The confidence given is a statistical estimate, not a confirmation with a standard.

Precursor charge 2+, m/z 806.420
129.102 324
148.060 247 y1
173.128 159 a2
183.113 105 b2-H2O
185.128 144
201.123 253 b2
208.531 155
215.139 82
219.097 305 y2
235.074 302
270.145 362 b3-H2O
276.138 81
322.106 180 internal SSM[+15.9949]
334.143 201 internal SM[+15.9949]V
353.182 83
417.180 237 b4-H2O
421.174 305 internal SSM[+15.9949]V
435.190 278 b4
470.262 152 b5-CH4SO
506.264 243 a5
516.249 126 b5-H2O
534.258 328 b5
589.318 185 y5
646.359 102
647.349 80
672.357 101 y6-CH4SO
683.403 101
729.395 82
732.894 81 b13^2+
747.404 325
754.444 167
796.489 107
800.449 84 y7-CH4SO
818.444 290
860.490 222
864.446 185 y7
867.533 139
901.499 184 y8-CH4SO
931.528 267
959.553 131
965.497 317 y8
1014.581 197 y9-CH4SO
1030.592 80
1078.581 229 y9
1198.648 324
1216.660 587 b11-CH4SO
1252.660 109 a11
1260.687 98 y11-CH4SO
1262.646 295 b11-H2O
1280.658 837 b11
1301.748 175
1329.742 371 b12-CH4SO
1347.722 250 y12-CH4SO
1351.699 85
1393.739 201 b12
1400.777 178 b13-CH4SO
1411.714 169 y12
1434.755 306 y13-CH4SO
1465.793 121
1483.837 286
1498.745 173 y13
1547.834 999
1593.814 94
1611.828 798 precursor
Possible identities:
  ISSM[+15.9949]VLTKM[+15.9949]KEIAE [0.99]
Modified residues: oxidation on M4 and oxidation on M9 | Molecular formula: C68H122N16O24S2 | Intensity explained: 64% | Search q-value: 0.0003 | Precursor neutral mass: 1610.825 Da

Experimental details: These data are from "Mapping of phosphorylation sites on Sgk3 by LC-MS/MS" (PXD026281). The sample was prepared from Homo sapiens. Sample details: strain: HEK 293T cells (expression host); material: purified recombinant Sgk3 protein; extract: GluC digest. Digestion protease: Glu-C. The instrument used was Q Exactive. Fragment m/z values are singly charged equivalents where a charge could be assigned, and as recorded otherwise.